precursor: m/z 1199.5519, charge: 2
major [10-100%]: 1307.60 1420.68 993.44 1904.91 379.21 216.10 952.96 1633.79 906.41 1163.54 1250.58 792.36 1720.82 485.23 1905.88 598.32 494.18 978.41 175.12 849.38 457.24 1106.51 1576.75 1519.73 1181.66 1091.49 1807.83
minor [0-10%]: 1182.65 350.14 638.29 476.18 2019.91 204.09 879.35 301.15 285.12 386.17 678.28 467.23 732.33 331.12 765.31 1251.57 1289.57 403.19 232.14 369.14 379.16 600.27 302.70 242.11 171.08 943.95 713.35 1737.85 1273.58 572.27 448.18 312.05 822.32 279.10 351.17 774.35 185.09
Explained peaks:
* 175.12 = y1
* 232.14 = y2
* 379.21 = y3
* 638.29 = y6
* 792.36 = y8
* 849.38 = y9
* 906.41 = y10
* 993.44 = y11
* 1106.51 = y12
* 1163.54 = y13
* 1250.58 = y14
* 1307.60 = y15
* 1420.68 = y16
* 1519.73 = y17
* 1576.75 = y18
* 1633.79 = y19
* 1720.82 = y20
* 1807.83 = y21
* 1904.91 = y22
* 952.96 = y22 2+
* 216.10 = b3
* 379.16 = b4
* 494.18 = b5
* 678.28 = b7
* 765.31 = b8
* 822.32 = b9
* 879.35 = b10
* 978.41 = b11
* 1091.49 = b12
* 2019.91 = b24
* 774.35 = y8-H2O
* 1289.57 = y15-H2O
* 943.95 = y22-H2O 2+
* 476.18 = b5-H2O
* 351.17 = a4
* 185.09 = internal PS
* 279.10 = internal YD
* 301.15 = internal SGGV
* 386.17 = internal PSSGG
* 485.23 = internal PSSGGV
Likeliest peptide: SGAYDPSSGGVIGSGISGGPGGSDFGR [99%]
Theoretical neutral mass: 2397.0833 Da
Precursor mass error: +2.5 ppm
Share of listed intensity explained: 80%
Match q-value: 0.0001
Source protein: Rootletin-like coiled-coil domain-containing protein (lfi-1, A0A5E4LWV7)
Protein positions: 1651-1677
Protein's organism: Caenorhabditis elegans
Order not fixed by the main ion series: S1-A3, P20-G21, G22-D24

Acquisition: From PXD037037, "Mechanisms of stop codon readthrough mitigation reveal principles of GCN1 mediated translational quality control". The study's record names Caenorhabditis elegans and Homo sapiens. The proteins had been digested by trypsin. These are HCD spectra acquired on Q Exactive HF.